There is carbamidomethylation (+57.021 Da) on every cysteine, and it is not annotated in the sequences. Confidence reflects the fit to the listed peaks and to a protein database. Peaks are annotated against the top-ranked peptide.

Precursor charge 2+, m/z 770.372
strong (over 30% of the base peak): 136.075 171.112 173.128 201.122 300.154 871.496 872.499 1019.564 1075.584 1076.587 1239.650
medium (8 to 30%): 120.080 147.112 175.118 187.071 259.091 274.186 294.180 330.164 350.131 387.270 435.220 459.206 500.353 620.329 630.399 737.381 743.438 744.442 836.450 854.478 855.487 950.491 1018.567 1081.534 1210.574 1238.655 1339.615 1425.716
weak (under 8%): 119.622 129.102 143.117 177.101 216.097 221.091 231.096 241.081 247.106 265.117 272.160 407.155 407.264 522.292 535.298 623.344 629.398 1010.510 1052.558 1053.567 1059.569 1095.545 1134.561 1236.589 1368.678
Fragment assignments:
* 147.11 = y1+ +K
* 294.18 = y2+ +F
* 407.26 = y3+ +L
* 522.29 = y4+ +D
* 623.34 = y5+ +T
* 737.38 = y6+ +N
* 836.45 = y7+ +V
* 950.49 = y8+ +N
* 1081.53 = y9+ +M
* 1210.57 = y10+ +E
* 1339.62 = y11+ +E
* 201.12 = b2+ +SL
* 330.16 = b3+ +E
* 459.21 = b4+ +E
* 129.10 = y1-H2O+
* 173.13 = a2+
* 120.08 = imm(F)
Sequence: SLEEMNVNTDLFK 0.99
Mods: none
Elemental formula: C66H106N16O24S
Calculated monoisotopic mass: 1538.7287 Da
Cleavages seen: 11 of 12
Protein's organism: Canis lupus
Observed mass: 1538.729 Da

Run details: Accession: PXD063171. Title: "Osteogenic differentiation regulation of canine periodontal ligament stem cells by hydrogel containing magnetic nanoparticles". Organism of origin: Canis lupus lupus. Sample conditions: material: periodontal ligament stem cells. The peptides come from proteins digested with trypsin. The mass spectrometer was Q Exactive.